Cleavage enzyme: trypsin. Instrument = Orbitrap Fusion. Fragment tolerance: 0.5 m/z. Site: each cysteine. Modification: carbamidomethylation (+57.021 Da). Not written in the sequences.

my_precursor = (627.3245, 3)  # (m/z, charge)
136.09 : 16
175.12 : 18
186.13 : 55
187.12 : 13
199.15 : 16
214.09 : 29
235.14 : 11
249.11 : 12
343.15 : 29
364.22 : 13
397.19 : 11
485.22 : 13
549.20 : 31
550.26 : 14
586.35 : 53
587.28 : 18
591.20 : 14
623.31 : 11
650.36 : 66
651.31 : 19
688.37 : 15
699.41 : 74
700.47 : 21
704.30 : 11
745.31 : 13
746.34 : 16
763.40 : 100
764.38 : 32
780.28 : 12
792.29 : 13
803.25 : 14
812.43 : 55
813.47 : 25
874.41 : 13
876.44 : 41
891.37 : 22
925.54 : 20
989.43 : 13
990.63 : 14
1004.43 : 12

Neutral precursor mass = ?
The neutral mass is 1878.952 Da, from (m/z − 1.00728) × 3.

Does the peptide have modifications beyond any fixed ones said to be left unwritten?
Yes, record oxidation on M14.

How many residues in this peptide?
Number of residues: 16.

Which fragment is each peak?
763.40 = y(6)+, 650.36 = y(5)+, 186.13 = a(2)+, 876.44 = y(7)+, 764.38 = y(6)+ iso1, 549.20 = y(4)+, 214.09 = b(2)+, 343.15 = b(3)+, 891.37 = b(8)+, 651.31 = y(5)+ iso1, 175.12 = y(1)+, 746.34 = y(6)-NH3+ or b(7)-NH3+, 688.37 = b(6)-H2O+, 550.26 = y(4)+ iso1, 874.41 = y(15)-H2O++ or b(8)-NH3+, 989.43 = y(8)+, 745.31 = b(7)-H2O+ or y(6)-H2O+, 1004.43 = b(9)+

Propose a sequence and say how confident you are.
{"NVEFSEGQIILTNM[+15.9949]LR": 0.99}

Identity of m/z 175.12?
m/z 175.12: y(1)+, the last residue (R), charge 1+.

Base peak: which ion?
m/z 763.40 is due to y(6)+, that is, the last 6 residues (LTNMLR), charge 1+.